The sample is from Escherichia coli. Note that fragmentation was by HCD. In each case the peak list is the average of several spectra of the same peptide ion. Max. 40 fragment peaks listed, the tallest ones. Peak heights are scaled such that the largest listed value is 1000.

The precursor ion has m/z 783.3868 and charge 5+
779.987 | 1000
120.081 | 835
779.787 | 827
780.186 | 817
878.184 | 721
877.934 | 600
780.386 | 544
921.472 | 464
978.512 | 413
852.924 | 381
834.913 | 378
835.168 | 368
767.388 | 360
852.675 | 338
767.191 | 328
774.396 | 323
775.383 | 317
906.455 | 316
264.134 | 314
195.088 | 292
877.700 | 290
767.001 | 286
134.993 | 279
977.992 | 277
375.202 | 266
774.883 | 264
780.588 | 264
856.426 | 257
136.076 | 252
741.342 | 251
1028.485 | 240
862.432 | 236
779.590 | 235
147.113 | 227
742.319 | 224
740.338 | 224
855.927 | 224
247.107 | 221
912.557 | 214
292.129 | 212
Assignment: QYITALN[Deamidated]IIHYM[Oxidation]HDKYSYEASLM[Oxidation]ALHDRDVIR
Conf.: 60%
Competing matches: anything else (confidence 40%)
Assignments: 136.076 [immonium Y]; 264.134 [a2]; 292.129 [b2]; 779.787 [precursor-H2O(5+)]; 779.987 [precursor-NH3(5+)]; 780.186 [precursor-NH3(5+) iso1]; 780.386 [precursor-NH3(5+) iso2]; 780.588 [precursor-NH3(5+) iso3]; 921.472 [b15-NH3(2+)]